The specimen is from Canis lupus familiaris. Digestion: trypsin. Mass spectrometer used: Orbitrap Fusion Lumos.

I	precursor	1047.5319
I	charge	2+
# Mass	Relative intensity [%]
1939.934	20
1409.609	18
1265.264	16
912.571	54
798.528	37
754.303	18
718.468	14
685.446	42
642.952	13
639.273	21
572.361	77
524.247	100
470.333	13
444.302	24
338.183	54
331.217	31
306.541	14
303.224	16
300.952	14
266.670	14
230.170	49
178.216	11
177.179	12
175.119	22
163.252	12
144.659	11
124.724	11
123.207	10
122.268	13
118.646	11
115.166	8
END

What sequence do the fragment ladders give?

For the precursor at m/z 1047.5319 in charge state 2+, the neutral mass is 2093.049 Da.

Stepping through the y ions from the C-terminus, beginning from water plus a proton (19.018):
y1 175.119: +156.101 = R
y2 338.183: +163.064 = Y
y ion 524.247: +186.064 = tentatively W, or A + D, or E + G, order unknown
y ion 639.273: +115.026 = D
y ion 754.303: +115.030 = D
y ion 1409.609: +655.306 = unidentified residues
From the end of the y ladder to the whole peptide (MH+): 684.45 = unidentified residues

b series (read from the N-terminus; start 1.007, a proton):
b1 331.217: +330.210 = T with the terminal +229.16
b2 444.302: +113.085 = L/I
b3 572.361: +128.059 = Q
b4 685.446: +113.085 = L/I
b5 798.528: +113.082 = L/I
b6 912.571: +114.043 = N

The complement of y 754.303 lies 428.19 from b 912.571: unidentified residues

From these steps alone: [+229.1629]-TLQLLN<gap 428.19>DD<gap 186.064>YR. Leu and Ile weigh the same, so both are written L.

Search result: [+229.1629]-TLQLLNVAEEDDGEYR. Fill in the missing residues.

428.19 = VAEE (calculated 428.191)
186.064 = GE (calculated 186.064)
Calculated mass 2093.048 Da; observed 2093.049 Da.

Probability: 99%
What each peak is: 175.119 y1+, 338.183 y2+, 524.247 y4+, 639.273 y5+, 754.303 y6+, 1409.609 y12+, 331.217 b1+, 444.302 b2+, 572.361 b3+, 685.446 b4+, 798.528 b5+, 912.571 b6+, 303.224 a1+, 230.170 whole tag